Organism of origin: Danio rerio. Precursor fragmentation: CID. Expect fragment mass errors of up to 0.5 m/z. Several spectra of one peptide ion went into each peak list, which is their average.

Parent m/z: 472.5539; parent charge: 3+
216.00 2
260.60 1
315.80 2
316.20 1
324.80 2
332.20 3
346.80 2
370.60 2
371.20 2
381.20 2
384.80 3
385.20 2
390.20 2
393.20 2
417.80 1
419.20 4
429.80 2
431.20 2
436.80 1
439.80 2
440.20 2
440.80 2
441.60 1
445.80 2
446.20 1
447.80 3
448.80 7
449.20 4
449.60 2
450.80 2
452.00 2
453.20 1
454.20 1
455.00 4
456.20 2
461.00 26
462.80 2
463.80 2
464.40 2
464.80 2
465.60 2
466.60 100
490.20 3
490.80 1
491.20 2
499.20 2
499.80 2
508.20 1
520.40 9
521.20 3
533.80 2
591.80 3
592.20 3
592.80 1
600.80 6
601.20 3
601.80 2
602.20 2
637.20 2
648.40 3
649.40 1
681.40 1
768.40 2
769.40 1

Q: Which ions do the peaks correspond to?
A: y3 332.20, y4 419.20, y5 520.40, y6 648.40, y8++ 455.00, y10++ 600.80, b6 768.40, b6++ 384.80, b7++ 448.80, b8++ 499.20, prec-H2O+++ 466.60, y6 isotope 649.40, b6 isotope 769.40

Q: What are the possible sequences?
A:
1) SKYEEMQTSANK (prob. 0.99)

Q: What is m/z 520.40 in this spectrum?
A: m/z 520.40 corresponds to y5, i.e. the last 5 residues (TSANK), charge 1+.

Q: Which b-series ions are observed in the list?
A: b6, b7 and b8.